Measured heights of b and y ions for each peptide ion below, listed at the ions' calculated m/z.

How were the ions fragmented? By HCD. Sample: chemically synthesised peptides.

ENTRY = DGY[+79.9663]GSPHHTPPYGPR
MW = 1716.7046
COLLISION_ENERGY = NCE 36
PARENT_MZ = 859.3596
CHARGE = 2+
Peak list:
175.119	0.040 "y1+"
329.193	0.050 "y3+"
416.085	0.030 "b3+"
473.107	0.030 "b4+"
531.267	0.040 "y9++"
579.794	0.110 "y10++"
589.309	0.090 "y5+"
686.362	1.000 "y6+"
787.410	0.370 "y7+"
794.250	0.120 "b7+"
801.846	0.140 "y14++"
924.469	0.430 "y8+"
931.309	0.120 "b8+"
1032.357	0.040 "b9+"
1061.528	0.050 "y9+"
1158.580	0.120 "y10+"

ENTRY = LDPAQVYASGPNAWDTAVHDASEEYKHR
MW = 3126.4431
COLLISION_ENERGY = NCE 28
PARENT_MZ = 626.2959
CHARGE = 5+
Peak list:
175.119	0.130 "y1+"
229.118	0.270 "b2+"
302.172	0.090 "y4++"
312.178	0.130 "y2+"
397.208	0.020 "b4+"
424.530	0.030 "y10+++"
440.273	0.070 "y3+"
510.249	0.030 "y8++"
514.915	0.130 "y13+++"
525.267	0.240 "b5+"
553.257	0.150 "y14+++"
567.762	0.100 "y9++"
603.336	0.080 "y4+"
615.283	0.230 "y15+++"
624.335	0.540 "b6+"
636.292	0.370 "y10++"
638.962	0.190 "y16+++"
676.977	0.100 "y17+++"
685.826	0.170 "y11++"
709.328	0.640 "y18+++"
721.345	0.160 "y12++"
728.335	0.220 "y19+++"
732.379	0.020 "y5+"
757.346	0.160 "y20+++"
771.868	0.450 "y13++"
781.025	0.090 "y21+++"
787.398	0.150 "b7+"
829.382	0.940 "y14++"
835.379	0.040 "y22+++"
858.436	0.030 "b8+"
922.422	1.000 "y15++"
948.453	0.040 "y7+"
957.940	0.380 "y16++"
1014.962	0.240 "y17++"
1019.490	0.120 "y8+"
1054.987	0.030 "b20++"
1063.488	0.100 "y18++"
1091.999	0.030 "y19++"
1134.517	0.120 "y9+"
1135.515	0.030 "y20++"
1271.576	0.150 "y10+"

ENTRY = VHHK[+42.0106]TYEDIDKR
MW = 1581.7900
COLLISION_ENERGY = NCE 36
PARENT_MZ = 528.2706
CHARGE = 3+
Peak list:
175.119	0.290 "y1+"
237.135	0.240 "b2+"
266.166	0.060 "y4++"
272.653	0.040 "b4++"
303.214	1.000 "y2+"
323.177	0.100 "b5++"
323.680	0.060 "y5++"
374.194	0.140 "b3+"
388.201	0.020 "y6++"
404.709	0.050 "b6++"
418.241	0.220 "y3+"
469.230	0.020 "b7++"
469.733	0.040 "y7++"
526.743	0.040 "b8++"
531.325	0.190 "y4+"
544.299	0.080 "b4+"
605.309	0.030 "y9++"
645.347	0.120 "b5+"
646.352	0.380 "y5+"
673.839	0.150 "y10++"
742.368	0.020 "y11++"
775.394	0.290 "y6+"
808.410	0.020 "b6+"
938.458	0.130 "y7+"
1039.505	0.170 "y8+"
1052.480	0.030 "b8+"
1209.611	0.050 "y9+"

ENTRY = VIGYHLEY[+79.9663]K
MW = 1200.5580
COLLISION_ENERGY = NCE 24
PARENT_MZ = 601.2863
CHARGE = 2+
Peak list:
147.113	0.060 "y1+"
213.160	0.320 "b2+"
270.181	0.120 "b3+"
385.168	0.050 "y5++"
390.142	0.280 "y2+"
433.245	0.040 "b4+"
466.699	0.050 "y6++"
495.210	0.960 "y7++"
519.185	0.090 "y3+"
551.752	0.500 "y8++"
570.303	0.080 "b5+"
632.269	0.160 "y4+"
683.388	0.060 "b6+"
769.328	0.320 "y5+"
812.430	0.190 "b7+"
932.391	0.070 "y6+"
989.413	1.000 "y7+"
1055.460	0.060 "b8+"
1102.497	0.050 "y8+"